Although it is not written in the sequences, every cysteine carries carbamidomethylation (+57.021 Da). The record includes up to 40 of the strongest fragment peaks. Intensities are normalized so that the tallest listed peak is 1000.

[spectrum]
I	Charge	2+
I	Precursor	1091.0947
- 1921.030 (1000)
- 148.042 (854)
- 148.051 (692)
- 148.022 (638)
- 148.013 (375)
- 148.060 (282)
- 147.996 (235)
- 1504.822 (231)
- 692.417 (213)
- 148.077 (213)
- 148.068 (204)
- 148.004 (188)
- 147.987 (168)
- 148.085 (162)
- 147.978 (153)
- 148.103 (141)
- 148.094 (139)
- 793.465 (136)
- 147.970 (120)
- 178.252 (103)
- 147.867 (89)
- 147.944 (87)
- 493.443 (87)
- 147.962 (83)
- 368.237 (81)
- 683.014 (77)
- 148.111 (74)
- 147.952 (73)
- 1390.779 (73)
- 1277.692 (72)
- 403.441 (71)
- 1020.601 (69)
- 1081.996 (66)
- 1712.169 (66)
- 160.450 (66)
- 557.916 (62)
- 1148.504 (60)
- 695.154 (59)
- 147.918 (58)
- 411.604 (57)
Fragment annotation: 368.237 = y(3), 692.417 = y(7), 793.465 = y(8), 1020.601 = y(11), 1277.692 = y(13), 1390.779 = y(14), 1504.822 = y(16), 1921.030 = y(20)
Peptide call: FLPGYVGGIQEGAVTPAGVVNK(+8)
Confidence: probable, 90%
Modified residues: a heavy SILAC label on K22; Molecular formula: C94[13C]6H157N23[15N]2O29; Theoretical neutral mass: 2180.1721 Da; Precursor mass error: +1.3 ppm; Explained intensity: 24%; Protein: 7-dehydrocholesterol reductase (DHCR7, Q9UBM7); Protein positions: 121-142; Protein's organism: Homo sapiens; Order taken from the database: F1-L2, P3-V6, Q10-E11, G12-V14, P16-V19, V20-K22

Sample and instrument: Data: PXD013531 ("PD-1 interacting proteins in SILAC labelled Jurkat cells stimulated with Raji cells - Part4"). Species sampled: Homo sapiens. The sample: strain: Jurkat T cells with heavy-labelled Raji B cells; material: PD-1-OST affinity-purified complexes from cell lysate; extract: Strep-Tactin affinity purification. The proteins had been digested by trypsin. For these measurements the instrument was Orbitrap Fusion Lumos. Peaks come from MaxQuant's processed lists, in which most multiply charged fragments are given as 1+.